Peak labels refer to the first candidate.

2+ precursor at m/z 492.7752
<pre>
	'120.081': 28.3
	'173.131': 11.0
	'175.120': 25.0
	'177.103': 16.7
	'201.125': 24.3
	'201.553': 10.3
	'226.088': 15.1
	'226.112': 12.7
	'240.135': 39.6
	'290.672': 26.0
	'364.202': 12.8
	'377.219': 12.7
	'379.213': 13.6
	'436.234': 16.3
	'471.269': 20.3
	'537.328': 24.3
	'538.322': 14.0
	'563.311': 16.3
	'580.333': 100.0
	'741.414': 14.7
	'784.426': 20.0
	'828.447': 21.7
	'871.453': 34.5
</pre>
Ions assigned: y1+ = 175.120, y4+ = 580.333, y4++ = 290.672, y5++ = 364.202, y6+ = 784.426, y7+ = 871.453, y7++ = 436.234, b2+ = 201.125, y4-NH3+ = 563.311, b3-H2O+ = 240.135, a2+ = 173.131, imm(F) = 120.081
Plausible peptides:
1) ISGFPK(carb)HR [0.90]
Modifications: carbamylation on K6
Theoretical neutral mass: 983.5301 Da
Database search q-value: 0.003
Neutral mass: 983.536 Da

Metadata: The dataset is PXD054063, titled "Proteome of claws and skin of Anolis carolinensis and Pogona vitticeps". The study's record names Anolis carolinensis and Pogona vitticeps. The peptides come from proteins digested with trypsin. Instrument: Orbitrap Exploris 480, HCD.